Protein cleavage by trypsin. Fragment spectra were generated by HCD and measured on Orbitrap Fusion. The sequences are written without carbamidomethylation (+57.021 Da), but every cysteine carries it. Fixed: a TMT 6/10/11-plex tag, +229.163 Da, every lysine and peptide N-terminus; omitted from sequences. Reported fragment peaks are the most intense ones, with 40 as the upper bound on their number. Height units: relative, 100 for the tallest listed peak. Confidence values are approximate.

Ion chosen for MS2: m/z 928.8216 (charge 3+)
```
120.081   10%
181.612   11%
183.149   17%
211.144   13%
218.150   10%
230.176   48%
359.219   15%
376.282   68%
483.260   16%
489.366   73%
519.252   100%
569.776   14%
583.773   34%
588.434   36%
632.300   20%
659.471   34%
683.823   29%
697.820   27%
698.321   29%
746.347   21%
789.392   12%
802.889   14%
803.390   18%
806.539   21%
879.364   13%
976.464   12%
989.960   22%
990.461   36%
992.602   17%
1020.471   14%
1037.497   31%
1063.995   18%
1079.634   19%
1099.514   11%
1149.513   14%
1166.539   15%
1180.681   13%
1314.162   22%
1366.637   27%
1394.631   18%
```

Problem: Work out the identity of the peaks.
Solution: 519.252 = b6^2, 489.366 = y2, 376.282 = y1, 588.434 = y3, 990.461 = b15^2 isotope, 659.471 = y4, 583.773 = b7^2, 1037.497 = b6, 698.321 = b9^2 isotope, 697.820 = b9^2, 1366.637 = a9, 989.960 = b15^2, 806.539 = y5, 746.347 = b10^2, 632.300 = b8^2, 1079.634 = y8, 1394.631 = b9, 803.390 = b11^2 isotope, 183.149 = internal PL-28, 992.602 = y7, 359.219 = b1, 1166.539 = b7, 1020.471 = b6-17, 802.889 = b11^2, 1149.513 = b7-17, 1180.681 = y9, 211.144 = internal PL, 120.081 = imm(F)

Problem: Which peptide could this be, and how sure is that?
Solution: EMFREDEPMPLTSGEFAVLK - 0.99

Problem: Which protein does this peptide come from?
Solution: DNA-binding dual transcriptional regulator OmpR (ompR, P0AA18), residues 151 to 170.

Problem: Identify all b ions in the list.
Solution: b1, b6, b7, b8, b9, b10, b11 and b15.

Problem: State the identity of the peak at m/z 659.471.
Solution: The identity of the m/z 659.471 peak is y4: the last 4 residues (AVLK), charge 1+.

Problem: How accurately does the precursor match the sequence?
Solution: m/z calculated: 928.8166. Resulting error: +5.4 ppm.